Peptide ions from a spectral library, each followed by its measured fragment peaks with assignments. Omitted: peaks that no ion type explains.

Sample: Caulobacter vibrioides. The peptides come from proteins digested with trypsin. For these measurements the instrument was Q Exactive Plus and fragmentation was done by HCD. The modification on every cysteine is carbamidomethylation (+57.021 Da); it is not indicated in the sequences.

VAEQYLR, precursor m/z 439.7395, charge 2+
[72.082, 100] [V immonium]|[86.097, 41] [L/I immonium]|[143.118, 38] [a2]|[708.369, 24] [y5]|[175.119, 23] [y1]|[171.113, 23] [b2]|[779.402, 20] [y6]|[579.323, 16] [y4]
[451.264, 9] [y3]|[136.076, 9] [Y immonium]|[288.203, 7] [y2]|[102.055, 6] [E immonium]|[201.087, 5] [internal AE]|[84.045, 4] [E-H2O immonium]|[101.071, 4] [Q immonium]|[691.350, 2] [y5-NH3]
[240.097, 2] [internal EQ-H2O]|[258.110, 1] [internal EQ]|[562.306, 1] [y4-NH3]
Conf.: firm, 99%

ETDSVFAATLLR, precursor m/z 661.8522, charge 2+
[791.476, 100] [y7]|[415.146, 27] [b4-H2O]|[175.119, 22] [y1]|[644.408, 22] [y6]|[573.372, 21] [y5]|[213.086, 9] [b2-H2O]|[502.336, 8] [y4]|[328.115, 7] [b3-H2O]
[890.537, 7] [y8]|[203.102, 6] [a2]|[977.570, 6] [y9]|[120.081, 6] [F immonium]|[102.055, 5] [a1]
Conf.: firm, 99%